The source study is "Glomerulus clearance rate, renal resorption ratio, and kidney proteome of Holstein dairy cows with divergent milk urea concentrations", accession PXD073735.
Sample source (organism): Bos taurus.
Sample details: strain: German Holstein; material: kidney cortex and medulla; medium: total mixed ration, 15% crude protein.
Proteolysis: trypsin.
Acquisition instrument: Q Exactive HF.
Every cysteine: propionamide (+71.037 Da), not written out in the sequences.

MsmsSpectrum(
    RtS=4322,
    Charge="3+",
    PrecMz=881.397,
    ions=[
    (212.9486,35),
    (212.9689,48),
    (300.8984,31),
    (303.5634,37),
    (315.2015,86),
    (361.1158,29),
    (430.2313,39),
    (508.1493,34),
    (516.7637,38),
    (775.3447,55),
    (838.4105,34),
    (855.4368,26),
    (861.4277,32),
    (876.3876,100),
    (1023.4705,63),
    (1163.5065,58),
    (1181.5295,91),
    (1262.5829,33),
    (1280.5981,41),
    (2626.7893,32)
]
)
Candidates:
1) LLNNWDVCADM[+15.9949]VGTFTDTEDPAK 0.90
Theoretical neutral mass: 2641.1676 Da
Share of listed intensity explained: 73%
Backbone bonds with an ion: 8 of 22
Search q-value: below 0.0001
Species: Bos taurus
Observed mass: 2641.169 Da
Assigned peaks:
y3: 315.20
internal-CAD: 361.12
y4: 430.23
internal-CADM[+15.9949]: 508.15
y7: 775.34
b7-17: 838.41
b7: 855.44
y8: 876.39
y9: 1023.47
y11-18: 1163.51
y11: 1181.53
y12-18: 1262.58
y12: 1280.60